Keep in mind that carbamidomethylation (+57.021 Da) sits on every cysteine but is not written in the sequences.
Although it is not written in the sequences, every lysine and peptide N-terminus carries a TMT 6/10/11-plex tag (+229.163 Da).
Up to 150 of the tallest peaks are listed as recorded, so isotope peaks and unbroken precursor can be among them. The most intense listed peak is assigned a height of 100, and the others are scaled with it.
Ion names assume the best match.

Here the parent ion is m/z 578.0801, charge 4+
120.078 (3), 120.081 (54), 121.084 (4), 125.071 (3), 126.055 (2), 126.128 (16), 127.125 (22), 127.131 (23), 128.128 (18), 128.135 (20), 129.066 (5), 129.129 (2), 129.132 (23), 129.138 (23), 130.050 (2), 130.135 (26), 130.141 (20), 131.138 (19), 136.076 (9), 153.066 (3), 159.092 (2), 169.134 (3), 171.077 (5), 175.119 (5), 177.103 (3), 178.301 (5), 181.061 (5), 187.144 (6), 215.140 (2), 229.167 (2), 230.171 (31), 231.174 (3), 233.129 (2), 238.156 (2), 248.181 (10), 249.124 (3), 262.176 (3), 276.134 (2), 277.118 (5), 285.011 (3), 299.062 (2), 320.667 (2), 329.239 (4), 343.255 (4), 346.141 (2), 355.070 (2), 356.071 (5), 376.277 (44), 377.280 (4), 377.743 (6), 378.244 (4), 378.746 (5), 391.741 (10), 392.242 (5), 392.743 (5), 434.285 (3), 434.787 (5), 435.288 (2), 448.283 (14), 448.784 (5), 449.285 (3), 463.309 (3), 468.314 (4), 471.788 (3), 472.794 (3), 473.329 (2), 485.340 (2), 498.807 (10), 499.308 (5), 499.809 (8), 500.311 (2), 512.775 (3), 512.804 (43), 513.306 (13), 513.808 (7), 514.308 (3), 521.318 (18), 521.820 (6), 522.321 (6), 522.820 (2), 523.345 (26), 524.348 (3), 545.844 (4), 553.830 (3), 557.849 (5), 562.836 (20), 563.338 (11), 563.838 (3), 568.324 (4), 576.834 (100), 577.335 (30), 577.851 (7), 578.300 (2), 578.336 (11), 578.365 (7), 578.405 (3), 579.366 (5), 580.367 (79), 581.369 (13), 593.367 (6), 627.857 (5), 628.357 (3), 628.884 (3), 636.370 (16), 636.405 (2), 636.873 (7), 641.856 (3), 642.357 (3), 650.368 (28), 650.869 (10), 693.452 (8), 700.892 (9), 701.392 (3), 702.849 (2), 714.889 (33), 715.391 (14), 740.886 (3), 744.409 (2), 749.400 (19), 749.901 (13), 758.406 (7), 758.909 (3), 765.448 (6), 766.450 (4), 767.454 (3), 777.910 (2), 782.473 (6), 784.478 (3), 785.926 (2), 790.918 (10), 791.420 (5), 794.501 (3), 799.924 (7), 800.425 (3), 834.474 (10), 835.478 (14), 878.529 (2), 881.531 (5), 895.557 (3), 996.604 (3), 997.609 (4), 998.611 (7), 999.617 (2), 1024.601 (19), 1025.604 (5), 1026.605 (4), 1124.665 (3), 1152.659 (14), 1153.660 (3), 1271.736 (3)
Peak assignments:
- y1, 376.277
- y2, 523.345
- y2++, 262.176
- y3, 580.367
- y4, 693.452
- y5, 794.501
- y6, 881.531
- b1, 329.239
- b2, 485.340
- b5, 782.473
- b5++, 391.741
- b6, 895.557
- b6++, 448.283
- b7, 1024.601
- b7++, 512.804
- b8, 1152.659
- b9++, 650.368
- b10++, 714.889
- b11++, 758.406
- b2-NH3, 468.314
- b4-NH3, 636.405
- b5-NH3, 765.448
- b6-NH3, 878.529
- b8-NH3++, 568.324
- b9-NH3++, 641.856
- b11-H2O++, 749.400
- b12-H2O++, 799.924
- a7, 996.604
- a8, 1124.665
- internal-TI-CO, 187.144
- internal-TI, 215.140
- internal-FE-CO, 249.124
- internal-QF, 276.134
- internal-FE, 277.118
- immonium F, 120.081
- tag ion, 230.171
- tag reporter, 126.128
- tag reporter, 127.125
- tag reporter, 127.131
- tag reporter, 128.128
- tag reporter, 128.135
- tag reporter, 129.129
- tag reporter, 129.132
- tag reporter, 129.138
- tag reporter, 130.135
- tag reporter, 130.141
- tag reporter, 131.138
- immonium F 13C, 121.084
- tag ion 13C, 231.174
- y1 13C, 377.280
- b5++ 13C, 392.242
- b5++ 13C2, 392.743
- b6++ 13C, 448.784
- b6++ 13C2, 449.285
- b7++ 13C, 513.306
- b7++ 13C2, 513.808
- b7++ 13C3, 514.308
- y2 13C, 524.348
- y3 13C, 581.369
- b9-NH3++ 13C, 642.357
- b9++ 13C, 650.869
- b10++ 13C, 715.391
- b11-H2O++ 13C, 749.901
- b11++ 13C, 758.909
- b5-NH3 13C, 766.450
- b5-NH3 13C2, 767.454
- b12-H2O++ 13C, 800.425
- a7 13C, 997.609
- b7 13C, 1025.604
- b7 13C2, 1026.605
- b8 13C, 1153.660
Possible identities: {"VRPAELEQFESTIGFK": 0.99}
Mods: only the fixed ones; Elemental formula: C100[13C]8H171N23[15N]2O30; Calculated mass: 2308.2833 Da; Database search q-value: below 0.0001; Species: Mus musculus; Observed mass: 2308.291 Da

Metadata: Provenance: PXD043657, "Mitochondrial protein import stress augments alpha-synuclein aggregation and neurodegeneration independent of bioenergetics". Organism: Mus musculus. Protease used: trypsin. Instrument used: Orbitrap Fusion Lumos.